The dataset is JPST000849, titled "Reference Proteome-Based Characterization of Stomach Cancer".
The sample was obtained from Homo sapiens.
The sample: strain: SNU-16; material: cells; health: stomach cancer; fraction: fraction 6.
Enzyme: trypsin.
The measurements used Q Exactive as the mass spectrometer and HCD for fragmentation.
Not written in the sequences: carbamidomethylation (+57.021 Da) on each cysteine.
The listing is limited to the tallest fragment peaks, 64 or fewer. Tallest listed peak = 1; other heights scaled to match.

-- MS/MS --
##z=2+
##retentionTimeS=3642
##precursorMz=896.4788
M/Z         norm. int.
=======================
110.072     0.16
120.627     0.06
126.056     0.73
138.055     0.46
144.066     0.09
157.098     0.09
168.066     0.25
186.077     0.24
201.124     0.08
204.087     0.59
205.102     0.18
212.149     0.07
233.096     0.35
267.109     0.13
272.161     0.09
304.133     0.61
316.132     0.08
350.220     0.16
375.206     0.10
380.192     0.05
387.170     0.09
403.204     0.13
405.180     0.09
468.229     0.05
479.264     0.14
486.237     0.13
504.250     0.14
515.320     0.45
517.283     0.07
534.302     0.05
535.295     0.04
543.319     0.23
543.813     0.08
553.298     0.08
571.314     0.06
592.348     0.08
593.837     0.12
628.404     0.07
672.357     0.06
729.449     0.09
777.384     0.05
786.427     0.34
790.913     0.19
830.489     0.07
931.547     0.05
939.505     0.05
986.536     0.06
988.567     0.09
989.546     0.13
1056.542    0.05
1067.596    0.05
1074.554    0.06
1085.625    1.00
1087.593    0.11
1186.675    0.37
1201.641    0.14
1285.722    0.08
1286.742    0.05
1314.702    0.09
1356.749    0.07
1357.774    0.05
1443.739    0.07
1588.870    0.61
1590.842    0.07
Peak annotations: 515.320 [y5+]; 628.404 [y6+ +L]; 729.449 [y7+ +T]; 830.489 [y8+ +T]; 931.547 [y9+ +T]; 988.567 [y10+ +G]; 1085.625 [y11+ +P]; 543.319 [y11++]; 1186.675 [y12+ +T]; 593.837 [y12++]; 1285.722 [y13+ +V]; 233.096 [b2+ +TM]; 304.133 [b3+ +A]; 403.204 [b4+ +V]; 504.250 [b5+ +T]; 1074.554 [b11+]; 1067.596 [y11-H2O+]; 534.302 [y11-H2O++]; 486.237 [b5-H2O+]; 1056.542 [b11-H2O+]; 205.102 [a2+]; 375.206 [a4+]; 138.055 [oxonium HexNAc fragment]; 144.066 [oxonium HexNAc fragment]; 168.066 [oxonium HexNAc-2H2O]; 186.077 [oxonium HexNAc-H2O]; 204.087 [oxonium HexNAc]; 1588.870 [Y0+]; 201.124 [internal-VT]; 272.161 [internal-AVT]; 571.314 [internal-PGTTTL]
Candidates, best first:
1. TMAVTPGTTTLPATVK, carrying O-linked sugar of composition HexNAc1 (+203.079 Da) at an undetermined site	very likely
Neutral mass: 1790.943 Da